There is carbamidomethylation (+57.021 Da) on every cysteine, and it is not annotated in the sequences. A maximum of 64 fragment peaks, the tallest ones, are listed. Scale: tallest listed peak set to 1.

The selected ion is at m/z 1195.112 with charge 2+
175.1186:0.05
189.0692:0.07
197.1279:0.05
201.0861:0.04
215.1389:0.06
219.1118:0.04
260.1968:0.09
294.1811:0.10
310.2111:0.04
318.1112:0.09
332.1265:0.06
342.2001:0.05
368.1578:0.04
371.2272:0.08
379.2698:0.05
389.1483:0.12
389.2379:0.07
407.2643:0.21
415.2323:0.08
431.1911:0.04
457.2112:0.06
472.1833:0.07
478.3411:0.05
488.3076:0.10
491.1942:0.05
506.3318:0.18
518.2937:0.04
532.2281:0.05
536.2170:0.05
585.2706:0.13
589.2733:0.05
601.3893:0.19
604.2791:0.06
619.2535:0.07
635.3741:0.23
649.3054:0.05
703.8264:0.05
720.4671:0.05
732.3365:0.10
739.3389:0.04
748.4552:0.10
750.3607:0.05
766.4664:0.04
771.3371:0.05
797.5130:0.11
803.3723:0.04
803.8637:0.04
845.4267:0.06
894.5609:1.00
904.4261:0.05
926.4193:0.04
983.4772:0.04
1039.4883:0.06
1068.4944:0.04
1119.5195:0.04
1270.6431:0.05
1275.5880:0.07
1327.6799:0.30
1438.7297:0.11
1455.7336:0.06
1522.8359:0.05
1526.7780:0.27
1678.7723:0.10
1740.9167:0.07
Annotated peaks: [(260.1968, "y_2"), (389.2379, "y_3"), (488.3076, "y_4"), (601.3893, "y_5"), (797.5130, "y_7"), (894.5609, "y_8"), (1327.6799, "y_12"), (1455.7336, "y_13"), (1526.7780, "y_14"), (1740.9167, "y_16"), (189.0692, "b_2"), (318.1112, "b_3"), (389.1483, "b_4"), (536.2170, "b_5"), (649.3054, "b_6"), (371.2272, "y_3-18"), (1438.7297, "y_13-17"), (732.3365, "b_7-18"), (845.4267, "b_8-18"), (197.1279, "int(PV)"), (201.0861, "int(EA)"), (215.1389, "int(LT)"), (219.1118, "int(AF)"), (294.1811, "int(PPV)"), (310.2111, "int(PVL)"), (332.1265, "int(MEA)"), (342.2001, "int(LVE)"), (407.2643, "int(PPVL)"), (506.3318, "int(PPVLV)"), (635.3741, "int(PPVLVE)")]
Best hit: GMEAFLTIAQGSCEPPVLVELK
How sure: 0.99
Modifications: only the fixed ones
Chemical formula: C106H173N25O33S2
Calculated mass: 2388.2069 Da
Bonds covered: 14 of 21
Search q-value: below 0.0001
Residues whose order the peaks leave open: G1-M2, T7-I8, G11-E14, P16-V17, L21-K22

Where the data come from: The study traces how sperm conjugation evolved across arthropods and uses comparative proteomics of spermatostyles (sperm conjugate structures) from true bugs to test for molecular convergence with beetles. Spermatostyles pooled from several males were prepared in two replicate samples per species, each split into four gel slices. Conditions of this sample: organism: Cuerna striata; material: spermatostyles (pooled from several males); extract: SDS-PAGE gel slice, in-gel tryptic digest; fraction: gel slice 3. The peptides come from proteins digested with trypsin. The experiment used Orbitrap Fusion Lumos as its mass spectrometer.